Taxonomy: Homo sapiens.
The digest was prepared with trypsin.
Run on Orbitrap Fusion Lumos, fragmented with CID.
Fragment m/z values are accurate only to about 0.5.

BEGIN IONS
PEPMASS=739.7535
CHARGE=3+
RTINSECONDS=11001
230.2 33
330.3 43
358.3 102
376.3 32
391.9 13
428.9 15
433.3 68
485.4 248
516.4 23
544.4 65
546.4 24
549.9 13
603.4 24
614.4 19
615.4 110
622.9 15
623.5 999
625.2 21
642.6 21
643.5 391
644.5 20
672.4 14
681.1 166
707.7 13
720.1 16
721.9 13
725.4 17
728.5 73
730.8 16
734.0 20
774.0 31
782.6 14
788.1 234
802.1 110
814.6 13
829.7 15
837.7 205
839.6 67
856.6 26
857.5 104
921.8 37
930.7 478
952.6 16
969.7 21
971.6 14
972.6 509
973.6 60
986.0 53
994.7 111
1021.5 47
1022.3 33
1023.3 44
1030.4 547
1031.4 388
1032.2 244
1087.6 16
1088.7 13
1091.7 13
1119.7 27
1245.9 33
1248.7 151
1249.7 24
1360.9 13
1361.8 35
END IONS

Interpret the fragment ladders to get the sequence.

Neutral precursor mass: 2216.239 Da, from m/z 739.7535 at charge 3+.

With water plus a proton (19.018) as the starting point, the y ladder from the C-terminus reads:
y1 376.3: +357.3 = K(+229.16)
y2 433.3: +57.0 = G
y3 546.4: +113.1 = L/I
y4 643.5: +97.1 = P
y6 856.6: +213.1 = a gap, perhaps G + R, or N + V
y7 969.7: +113.1 = L/I
y9 1245.9: +276.2 = a gap, perhaps E + F, or E + M(+15.99), or L/I + Y
y10 1360.9: +115.0 = D
Gap between the last y ion and the whole peptide (MH+): 856.3 = an open gap

b series (read from the N-terminus; start 1.007, a proton):
b1 358.3: +357.3 = Q with the terminal +229.16
b2 544.4: +186.1 = W
b3 615.4: +71.0 = A
b4 728.5: +113.1 = L/I
b5 857.5: +129.0 = E
b6 972.6: +115.1 = D
b7 1119.7: +147.1 = F
b8 1248.7: +129.0 = E
b9 1361.8: +113.1 = L/I

Reading, N- to C-terminus: [TMT6plex]-QWALEDFEL<213.1>PLGK[TMT6plex] (unresolved stretches are given as masses). Read L as L or I.

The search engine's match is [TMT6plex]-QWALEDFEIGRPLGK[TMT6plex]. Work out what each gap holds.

Gap 213.1 -> GR (213.123)
Calculated mass 2216.236 Da; observed 2216.239 Da.

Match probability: 0.99
Assigned peaks:
m/z 623.5: y9^2
m/z 972.6: b6
m/z 930.7: y14^2
m/z 643.5: y4
m/z 485.4: y7^2
m/z 788.1: b11^2
m/z 837.7: y13^2
m/z 681.1: y10^2
m/z 1248.7: b8
m/z 802.1: y12^2
m/z 615.4: b3
m/z 857.5: b5
m/z 358.3: b1
m/z 728.5: b4
m/z 433.3: y2
m/z 544.4: b2
m/z 973.6: b6 M+1
m/z 330.3: a1
m/z 1361.8: b9
m/z 1245.9: y9
m/z 376.3: y1
m/z 1119.7: b7
m/z 856.6: y6
m/z 546.4: y3
m/z 1249.7: b8 M+1
m/z 516.4: a2
m/z 969.7: y7
m/z 734.0: parent-H2O^3
m/z 644.5: y4 M+1
m/z 1360.9: y10